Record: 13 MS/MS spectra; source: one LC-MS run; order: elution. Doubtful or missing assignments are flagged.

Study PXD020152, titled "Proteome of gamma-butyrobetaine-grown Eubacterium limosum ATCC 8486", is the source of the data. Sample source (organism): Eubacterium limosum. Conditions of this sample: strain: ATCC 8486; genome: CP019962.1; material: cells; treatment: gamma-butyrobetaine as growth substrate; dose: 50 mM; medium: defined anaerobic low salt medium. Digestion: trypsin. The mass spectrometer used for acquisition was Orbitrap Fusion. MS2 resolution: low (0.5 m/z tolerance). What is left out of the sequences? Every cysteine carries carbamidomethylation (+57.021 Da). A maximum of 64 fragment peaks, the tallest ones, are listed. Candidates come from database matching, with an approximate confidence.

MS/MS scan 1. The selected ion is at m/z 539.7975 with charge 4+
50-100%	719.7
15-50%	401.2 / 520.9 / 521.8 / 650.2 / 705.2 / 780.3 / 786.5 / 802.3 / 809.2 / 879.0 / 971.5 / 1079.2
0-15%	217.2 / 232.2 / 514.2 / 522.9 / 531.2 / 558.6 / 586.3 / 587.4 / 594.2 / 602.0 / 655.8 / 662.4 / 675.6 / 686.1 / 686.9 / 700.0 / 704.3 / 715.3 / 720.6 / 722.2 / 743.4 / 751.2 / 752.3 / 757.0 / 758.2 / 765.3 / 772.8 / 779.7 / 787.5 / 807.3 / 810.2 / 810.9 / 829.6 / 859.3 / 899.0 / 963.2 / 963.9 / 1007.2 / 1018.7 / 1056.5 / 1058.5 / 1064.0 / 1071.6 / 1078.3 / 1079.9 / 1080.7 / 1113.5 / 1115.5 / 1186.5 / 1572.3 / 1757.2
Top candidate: not identified

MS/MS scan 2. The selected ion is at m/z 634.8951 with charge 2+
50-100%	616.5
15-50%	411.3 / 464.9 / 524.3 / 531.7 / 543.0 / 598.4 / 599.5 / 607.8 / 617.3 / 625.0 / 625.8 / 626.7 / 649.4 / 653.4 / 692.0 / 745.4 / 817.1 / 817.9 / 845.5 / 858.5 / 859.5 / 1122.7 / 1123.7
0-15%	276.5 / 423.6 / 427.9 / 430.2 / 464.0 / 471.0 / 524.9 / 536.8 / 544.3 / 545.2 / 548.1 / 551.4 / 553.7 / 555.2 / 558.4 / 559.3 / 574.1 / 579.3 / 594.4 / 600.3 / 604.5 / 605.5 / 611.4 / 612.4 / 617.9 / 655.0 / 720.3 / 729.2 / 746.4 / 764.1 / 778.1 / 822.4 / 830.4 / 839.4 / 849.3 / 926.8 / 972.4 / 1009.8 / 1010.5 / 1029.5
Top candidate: not identified

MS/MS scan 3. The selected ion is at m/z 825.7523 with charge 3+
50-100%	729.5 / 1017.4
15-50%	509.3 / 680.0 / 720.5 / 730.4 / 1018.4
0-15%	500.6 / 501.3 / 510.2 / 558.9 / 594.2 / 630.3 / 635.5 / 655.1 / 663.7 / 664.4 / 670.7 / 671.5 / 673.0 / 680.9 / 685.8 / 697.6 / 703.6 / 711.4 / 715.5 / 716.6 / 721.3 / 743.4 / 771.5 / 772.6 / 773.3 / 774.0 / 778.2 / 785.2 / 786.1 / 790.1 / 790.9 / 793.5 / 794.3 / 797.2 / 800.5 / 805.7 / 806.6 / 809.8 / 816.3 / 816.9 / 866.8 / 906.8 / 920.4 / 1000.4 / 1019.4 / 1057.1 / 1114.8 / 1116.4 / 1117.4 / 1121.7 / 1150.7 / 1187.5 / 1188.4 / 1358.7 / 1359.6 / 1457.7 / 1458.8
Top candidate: no reliable match

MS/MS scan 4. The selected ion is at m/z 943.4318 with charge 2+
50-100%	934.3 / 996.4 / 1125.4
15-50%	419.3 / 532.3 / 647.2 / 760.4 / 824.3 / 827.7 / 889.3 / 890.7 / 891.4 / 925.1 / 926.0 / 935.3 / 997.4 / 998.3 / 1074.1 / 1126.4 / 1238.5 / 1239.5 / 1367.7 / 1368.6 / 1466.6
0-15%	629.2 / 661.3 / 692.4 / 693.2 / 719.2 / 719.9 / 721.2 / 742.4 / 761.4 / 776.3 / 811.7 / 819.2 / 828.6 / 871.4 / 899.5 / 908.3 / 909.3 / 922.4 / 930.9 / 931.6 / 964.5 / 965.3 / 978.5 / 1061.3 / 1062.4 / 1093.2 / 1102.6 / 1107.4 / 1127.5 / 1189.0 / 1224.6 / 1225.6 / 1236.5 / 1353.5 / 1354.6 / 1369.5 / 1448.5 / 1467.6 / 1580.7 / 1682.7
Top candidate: unknown

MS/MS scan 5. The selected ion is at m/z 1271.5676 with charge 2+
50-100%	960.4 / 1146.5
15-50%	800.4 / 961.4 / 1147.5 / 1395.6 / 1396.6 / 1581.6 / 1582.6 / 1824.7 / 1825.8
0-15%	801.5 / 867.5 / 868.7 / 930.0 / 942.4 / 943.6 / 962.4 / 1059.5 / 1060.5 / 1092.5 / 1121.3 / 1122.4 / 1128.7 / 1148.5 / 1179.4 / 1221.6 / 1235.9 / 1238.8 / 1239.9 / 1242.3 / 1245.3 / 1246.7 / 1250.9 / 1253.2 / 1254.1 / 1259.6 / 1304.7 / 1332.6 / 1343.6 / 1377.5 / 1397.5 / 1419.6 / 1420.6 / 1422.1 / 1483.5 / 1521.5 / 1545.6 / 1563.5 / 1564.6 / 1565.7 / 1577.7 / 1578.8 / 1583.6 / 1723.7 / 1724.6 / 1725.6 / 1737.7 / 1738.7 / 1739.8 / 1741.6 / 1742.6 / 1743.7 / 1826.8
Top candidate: unknown

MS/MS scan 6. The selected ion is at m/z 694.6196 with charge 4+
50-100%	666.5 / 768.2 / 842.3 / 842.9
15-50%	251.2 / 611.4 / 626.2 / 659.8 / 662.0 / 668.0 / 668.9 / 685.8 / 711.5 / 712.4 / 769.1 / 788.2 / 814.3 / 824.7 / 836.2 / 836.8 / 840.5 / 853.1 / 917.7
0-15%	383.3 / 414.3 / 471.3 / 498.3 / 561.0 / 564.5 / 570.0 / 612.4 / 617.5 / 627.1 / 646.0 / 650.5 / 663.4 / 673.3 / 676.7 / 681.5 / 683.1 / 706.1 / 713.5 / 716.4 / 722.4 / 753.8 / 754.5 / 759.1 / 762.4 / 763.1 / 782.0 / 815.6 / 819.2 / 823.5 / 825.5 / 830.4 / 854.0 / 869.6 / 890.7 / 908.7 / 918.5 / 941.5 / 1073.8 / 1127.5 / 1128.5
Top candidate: IHYSQGVDHTILGLIGETQTIDVHK isolated at M+1
How sure: 90%
Fragment matches:
251.2  b2
383.3  y3
414.3  b3
498.3  y4
564.5  y10++
570.0  b10++
611.4  y5
646.0  b18+++
683.1  b12++
706.1  y13++
711.5  b13++
712.4  y6
713.5  y6 isotope
722.4  b20+++
759.1  b14-H2O++ or y21+++
762.4  y14++
768.2  b14++
788.2  y22+++
815.6  b15-H2O++
819.2  y15++
823.5  y7-NH3
824.7  b15++
840.5  y7
842.3  y23+++
853.1  b16++
869.6  y16++
908.7  b17-H2O++
917.7  b17++
941.5  y8
1073.8  y20++ or b20-H2O++
1127.5  y10
1128.5  y10 isotope

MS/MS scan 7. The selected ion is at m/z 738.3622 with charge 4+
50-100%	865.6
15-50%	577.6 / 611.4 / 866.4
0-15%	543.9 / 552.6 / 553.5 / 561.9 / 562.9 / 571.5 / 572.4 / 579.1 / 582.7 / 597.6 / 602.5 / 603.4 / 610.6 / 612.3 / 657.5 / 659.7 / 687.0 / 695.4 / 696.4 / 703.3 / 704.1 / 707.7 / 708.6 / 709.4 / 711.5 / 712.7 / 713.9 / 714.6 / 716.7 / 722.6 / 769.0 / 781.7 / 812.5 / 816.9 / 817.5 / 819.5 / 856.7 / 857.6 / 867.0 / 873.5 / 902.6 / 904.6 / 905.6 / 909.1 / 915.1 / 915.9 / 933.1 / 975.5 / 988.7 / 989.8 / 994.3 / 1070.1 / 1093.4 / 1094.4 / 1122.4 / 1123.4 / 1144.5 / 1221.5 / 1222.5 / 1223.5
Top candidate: not identified

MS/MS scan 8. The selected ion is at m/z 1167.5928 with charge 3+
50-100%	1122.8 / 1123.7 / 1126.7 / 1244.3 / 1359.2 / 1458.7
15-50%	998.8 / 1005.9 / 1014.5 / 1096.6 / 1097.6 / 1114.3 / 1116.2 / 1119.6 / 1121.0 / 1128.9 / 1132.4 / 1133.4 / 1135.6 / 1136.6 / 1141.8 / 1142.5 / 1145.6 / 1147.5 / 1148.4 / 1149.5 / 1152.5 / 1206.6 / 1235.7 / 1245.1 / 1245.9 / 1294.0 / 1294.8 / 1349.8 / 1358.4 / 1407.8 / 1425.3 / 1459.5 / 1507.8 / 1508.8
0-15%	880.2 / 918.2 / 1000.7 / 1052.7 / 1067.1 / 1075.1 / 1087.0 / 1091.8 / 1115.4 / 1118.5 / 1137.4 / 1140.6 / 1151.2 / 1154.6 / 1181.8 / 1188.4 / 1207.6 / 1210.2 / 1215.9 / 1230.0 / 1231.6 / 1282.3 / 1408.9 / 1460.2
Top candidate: VDGNTVTVEVGSVPHPMLEEHHIAWIYLETK
How sure: 90%
Fragment matches:
1005.9  y16++ or y26+++
1014.5  b10
1122.8  y18++
1136.6  y9
1215.9  y20++
1244.3  y21++
1294.0  y22++
1358.4  y23++
1407.8  y24++
1458.7  y25++
1507.8  y26++

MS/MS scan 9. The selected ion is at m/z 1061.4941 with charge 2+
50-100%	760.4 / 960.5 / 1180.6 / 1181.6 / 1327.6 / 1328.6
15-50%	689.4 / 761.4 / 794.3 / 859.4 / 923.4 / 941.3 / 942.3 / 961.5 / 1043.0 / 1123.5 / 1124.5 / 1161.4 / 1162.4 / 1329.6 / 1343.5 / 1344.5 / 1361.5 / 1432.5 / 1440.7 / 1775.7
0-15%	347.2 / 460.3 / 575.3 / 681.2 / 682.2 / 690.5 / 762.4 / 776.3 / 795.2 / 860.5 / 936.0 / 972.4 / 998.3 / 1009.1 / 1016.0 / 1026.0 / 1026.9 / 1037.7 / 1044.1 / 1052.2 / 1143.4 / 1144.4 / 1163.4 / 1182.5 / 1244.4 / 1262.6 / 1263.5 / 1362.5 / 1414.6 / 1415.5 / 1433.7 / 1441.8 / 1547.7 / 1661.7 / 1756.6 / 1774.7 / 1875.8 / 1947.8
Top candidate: unassigned

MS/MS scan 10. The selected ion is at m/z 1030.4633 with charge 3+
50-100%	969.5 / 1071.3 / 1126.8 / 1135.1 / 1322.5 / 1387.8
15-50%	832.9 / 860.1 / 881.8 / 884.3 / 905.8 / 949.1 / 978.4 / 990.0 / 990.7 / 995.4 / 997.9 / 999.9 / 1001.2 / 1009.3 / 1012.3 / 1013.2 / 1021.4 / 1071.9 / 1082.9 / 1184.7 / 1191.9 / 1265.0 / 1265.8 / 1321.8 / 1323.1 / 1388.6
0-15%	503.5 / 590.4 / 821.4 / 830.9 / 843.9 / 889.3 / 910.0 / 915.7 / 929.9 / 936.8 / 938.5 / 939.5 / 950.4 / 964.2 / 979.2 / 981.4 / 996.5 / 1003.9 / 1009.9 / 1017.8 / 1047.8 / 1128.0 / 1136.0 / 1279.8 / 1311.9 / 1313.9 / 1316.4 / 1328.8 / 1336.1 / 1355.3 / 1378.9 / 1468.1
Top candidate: IAMMDCVQPVVEETVAGMEDEHDLDQK
How sure: 90%
Fragment matches:
503.5  y4
821.4  b7
884.3  y7
969.5  y25+++
981.4  b18++ or y8-H2O
1071.3  y19++
1135.1  y20++
1184.7  y21++
1265.0  y22++
1316.4  y11
1322.5  y23++
1387.8  y24++ or y12

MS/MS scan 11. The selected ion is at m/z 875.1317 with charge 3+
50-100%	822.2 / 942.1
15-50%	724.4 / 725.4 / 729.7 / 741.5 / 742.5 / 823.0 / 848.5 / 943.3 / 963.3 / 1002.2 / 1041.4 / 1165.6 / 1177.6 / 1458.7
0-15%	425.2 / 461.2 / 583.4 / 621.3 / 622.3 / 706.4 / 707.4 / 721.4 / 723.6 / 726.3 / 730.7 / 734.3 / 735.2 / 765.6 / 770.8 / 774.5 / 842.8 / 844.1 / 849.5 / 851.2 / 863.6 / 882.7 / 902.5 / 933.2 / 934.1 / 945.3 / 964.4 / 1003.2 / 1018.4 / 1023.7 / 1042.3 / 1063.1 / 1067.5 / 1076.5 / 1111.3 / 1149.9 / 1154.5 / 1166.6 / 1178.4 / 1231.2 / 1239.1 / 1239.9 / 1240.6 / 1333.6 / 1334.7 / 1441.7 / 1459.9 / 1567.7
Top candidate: not identified

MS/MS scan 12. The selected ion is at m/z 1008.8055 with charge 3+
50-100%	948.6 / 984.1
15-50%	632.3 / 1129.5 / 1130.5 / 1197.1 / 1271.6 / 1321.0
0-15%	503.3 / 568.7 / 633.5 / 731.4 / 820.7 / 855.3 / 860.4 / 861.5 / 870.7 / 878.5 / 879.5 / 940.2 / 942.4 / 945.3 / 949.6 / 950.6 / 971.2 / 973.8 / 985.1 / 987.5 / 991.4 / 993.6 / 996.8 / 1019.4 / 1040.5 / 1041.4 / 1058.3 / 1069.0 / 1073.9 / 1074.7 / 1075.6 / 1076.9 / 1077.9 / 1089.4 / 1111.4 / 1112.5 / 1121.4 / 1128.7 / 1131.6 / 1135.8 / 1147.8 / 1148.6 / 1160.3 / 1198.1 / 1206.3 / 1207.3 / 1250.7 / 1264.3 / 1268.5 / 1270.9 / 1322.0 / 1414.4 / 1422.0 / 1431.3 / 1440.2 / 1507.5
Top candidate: unidentified

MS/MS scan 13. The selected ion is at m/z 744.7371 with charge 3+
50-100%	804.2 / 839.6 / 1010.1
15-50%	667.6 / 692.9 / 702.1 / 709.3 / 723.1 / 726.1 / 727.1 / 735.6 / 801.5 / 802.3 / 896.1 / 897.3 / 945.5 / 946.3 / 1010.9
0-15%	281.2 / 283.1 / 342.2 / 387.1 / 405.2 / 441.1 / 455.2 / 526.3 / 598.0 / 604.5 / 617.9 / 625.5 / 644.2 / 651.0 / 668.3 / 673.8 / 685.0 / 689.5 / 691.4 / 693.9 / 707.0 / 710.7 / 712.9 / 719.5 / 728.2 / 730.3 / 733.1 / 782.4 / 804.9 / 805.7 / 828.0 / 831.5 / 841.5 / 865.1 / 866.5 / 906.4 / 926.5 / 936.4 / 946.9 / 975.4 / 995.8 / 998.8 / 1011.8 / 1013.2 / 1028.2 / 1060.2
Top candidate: no peptide assigned